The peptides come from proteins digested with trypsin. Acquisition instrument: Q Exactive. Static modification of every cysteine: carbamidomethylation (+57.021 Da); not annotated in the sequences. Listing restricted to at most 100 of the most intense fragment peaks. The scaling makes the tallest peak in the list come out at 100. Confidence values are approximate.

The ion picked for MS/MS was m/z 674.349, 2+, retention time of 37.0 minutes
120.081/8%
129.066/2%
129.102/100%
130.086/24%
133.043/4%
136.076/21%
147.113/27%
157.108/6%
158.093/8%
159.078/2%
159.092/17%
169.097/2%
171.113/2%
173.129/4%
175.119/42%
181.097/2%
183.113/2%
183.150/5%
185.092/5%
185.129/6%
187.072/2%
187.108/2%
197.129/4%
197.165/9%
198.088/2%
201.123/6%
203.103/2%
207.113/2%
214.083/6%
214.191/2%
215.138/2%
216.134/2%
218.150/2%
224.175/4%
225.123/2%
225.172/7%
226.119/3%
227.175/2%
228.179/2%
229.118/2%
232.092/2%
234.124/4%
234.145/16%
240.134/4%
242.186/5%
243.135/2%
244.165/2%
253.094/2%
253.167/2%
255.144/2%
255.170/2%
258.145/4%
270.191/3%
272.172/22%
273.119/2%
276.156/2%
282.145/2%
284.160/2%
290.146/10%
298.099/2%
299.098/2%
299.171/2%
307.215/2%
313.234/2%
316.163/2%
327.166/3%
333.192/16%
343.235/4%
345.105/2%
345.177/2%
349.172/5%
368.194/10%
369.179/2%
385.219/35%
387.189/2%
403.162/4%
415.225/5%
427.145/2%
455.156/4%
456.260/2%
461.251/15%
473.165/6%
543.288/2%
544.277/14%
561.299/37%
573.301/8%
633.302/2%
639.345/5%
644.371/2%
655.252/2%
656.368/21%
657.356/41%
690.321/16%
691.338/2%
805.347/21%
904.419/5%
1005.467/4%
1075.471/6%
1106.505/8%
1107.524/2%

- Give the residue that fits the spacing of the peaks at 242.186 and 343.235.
  Difference 101.049, in line with threonine (T) (residue mass 101.048).

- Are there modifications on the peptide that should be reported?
  Yes: deamidation on N6.

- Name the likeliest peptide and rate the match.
  KITTVN(deam)GGDGAWK (confidence 99%)

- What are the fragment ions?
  [(147.113, "y1"), (333.192, "y2"), (461.251, "y4"), (633.302, "y6"), (690.321, "y7"), (805.347, "y8"), (904.419, "y9"), (1005.467, "y10"), (1106.505, "y11"), (242.186, "b2"), (343.235, "b3"), (129.102, "y1-H2O"), (130.086, "y1-NH3"), (316.163, "y2-NH3"), (224.175, "b2-H2O"), (214.191, "a2"), (345.105, "internal N(deam)GGD"), (159.092, "imm. W")]

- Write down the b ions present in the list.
  b2 and b3.